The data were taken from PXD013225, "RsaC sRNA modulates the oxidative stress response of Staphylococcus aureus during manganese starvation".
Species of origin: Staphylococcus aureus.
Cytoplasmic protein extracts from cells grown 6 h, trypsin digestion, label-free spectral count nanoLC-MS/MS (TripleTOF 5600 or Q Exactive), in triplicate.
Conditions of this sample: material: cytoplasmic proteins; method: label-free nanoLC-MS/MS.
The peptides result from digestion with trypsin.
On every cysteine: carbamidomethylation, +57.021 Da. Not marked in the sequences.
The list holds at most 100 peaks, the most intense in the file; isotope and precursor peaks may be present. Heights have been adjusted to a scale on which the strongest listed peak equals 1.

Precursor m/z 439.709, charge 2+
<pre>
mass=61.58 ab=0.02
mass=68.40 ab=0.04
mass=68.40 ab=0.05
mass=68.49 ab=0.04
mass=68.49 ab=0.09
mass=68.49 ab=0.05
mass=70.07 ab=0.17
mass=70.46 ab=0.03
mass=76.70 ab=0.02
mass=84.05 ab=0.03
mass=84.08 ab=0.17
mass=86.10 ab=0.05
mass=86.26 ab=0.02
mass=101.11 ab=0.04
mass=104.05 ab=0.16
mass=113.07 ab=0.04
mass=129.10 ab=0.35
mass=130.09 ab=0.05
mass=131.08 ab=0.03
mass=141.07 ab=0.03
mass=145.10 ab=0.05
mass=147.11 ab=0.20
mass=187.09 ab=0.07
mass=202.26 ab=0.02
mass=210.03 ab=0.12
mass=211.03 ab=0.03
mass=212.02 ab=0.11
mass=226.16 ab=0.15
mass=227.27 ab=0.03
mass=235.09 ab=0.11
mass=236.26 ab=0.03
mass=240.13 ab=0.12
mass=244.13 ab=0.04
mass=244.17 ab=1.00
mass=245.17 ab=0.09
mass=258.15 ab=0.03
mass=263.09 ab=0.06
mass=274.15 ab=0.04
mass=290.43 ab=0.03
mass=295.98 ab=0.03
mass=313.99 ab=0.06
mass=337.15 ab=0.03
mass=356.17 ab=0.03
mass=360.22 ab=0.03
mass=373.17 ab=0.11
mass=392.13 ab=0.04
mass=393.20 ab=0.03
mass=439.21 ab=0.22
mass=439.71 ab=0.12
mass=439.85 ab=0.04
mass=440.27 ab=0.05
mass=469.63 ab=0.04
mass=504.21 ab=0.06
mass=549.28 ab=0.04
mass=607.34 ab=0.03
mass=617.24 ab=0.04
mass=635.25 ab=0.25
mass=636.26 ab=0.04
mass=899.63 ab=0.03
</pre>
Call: MMEKDPK
Posterior probability: 85%
Formula: C36H63N9O12S2
Monoisotopic mass: 877.4038 Da
Explained intensity: 66%
Bonds covered: 4 of 6
Observed mass: 877.403 Da
Order taken from the database: K4-D5
Ions assigned: 70.07 (imm P), 84.05 (imm E-H2O), 84.08 (imm K-NH3), 101.11 (imm K), 104.05 (imm M), 129.10 (y1-H2O), 130.09 (y1-NH3), 147.11 (y1), 226.16 (y2-H2O), 235.09 (a2), 240.13 (int. EK-H2O), 244.13 (int. KD), 244.17 (y2), 245.17 (y2 M+1), 258.15 (int. EK), 263.09 (b2), 373.17 (int. EKD), 392.13 (b3), 439.71 (prec^2+), 504.21 (int. MEKD), 635.25 (b5), 636.26 (b5 M+1)